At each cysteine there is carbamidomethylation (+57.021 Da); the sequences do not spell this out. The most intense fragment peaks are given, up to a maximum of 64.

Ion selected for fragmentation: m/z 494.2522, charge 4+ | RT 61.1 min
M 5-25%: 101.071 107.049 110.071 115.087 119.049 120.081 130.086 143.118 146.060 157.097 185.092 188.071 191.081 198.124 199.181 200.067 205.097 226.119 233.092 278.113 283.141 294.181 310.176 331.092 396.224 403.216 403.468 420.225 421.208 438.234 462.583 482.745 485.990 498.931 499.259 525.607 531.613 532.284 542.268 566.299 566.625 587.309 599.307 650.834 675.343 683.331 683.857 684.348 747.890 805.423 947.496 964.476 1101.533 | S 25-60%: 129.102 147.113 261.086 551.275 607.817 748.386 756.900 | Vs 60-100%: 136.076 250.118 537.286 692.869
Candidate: NYSPQGILHTRGPDQYK
Conf.: confident, 99%
Other candidates: none found
Elemental formula: C87H132N26O27
Share of listed intensity explained: 72%
Bond coverage: 10 of 16
Protein match: Aldehyde oxidase (AOX1, Q06278)
Position in protein: 1221-1237
Species: Homo sapiens
Precursor neutral mass: 1972.980 Da
Residues the ladder does not order: N1-Y2, G6-I7, T10-D14
Assignments: imm. Q at 101.071 | imm. H at 110.071 | y1-H2O at 129.102 | y1-NH3 at 130.086 | imm. Y at 136.076 | y1 at 147.113 | int. SP-CO at 157.097 | int. SP at 185.092 | int. PQ-CO at 198.124 | int. PQ at 226.119 | a2 at 250.118 | b2-NH3 at 261.086 | b2 at 278.113 | int. PQG at 283.141 | y2 at 310.176 | int. PQGI at 396.224 | y14(4+) at 403.216 | y14(4+) M+1 at 403.468 | y3-H2O at 420.225 | y3-NH3 at 421.208 | y3 at 438.234 | y8(2+) at 482.745 | y14(3+) at 537.286 | y9-H2O(2+) at 542.268 | y9(2+) at 551.275 | y15(3+) at 566.299 | y10-NH3(2+) at 599.307 | y10(2+) at 607.817 | y12(2+) at 692.869 | y13-H2O(2+) at 747.890 | y13-NH3(2+) at 748.386 | y13(2+) at 756.900 | y14(2+) at 805.423 | y8 at 964.476 | y9 at 1101.533

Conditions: The specimen is from Homo sapiens. The sample: method: Q Exactive, LC-MS/MS. Fragmentation used: HCD.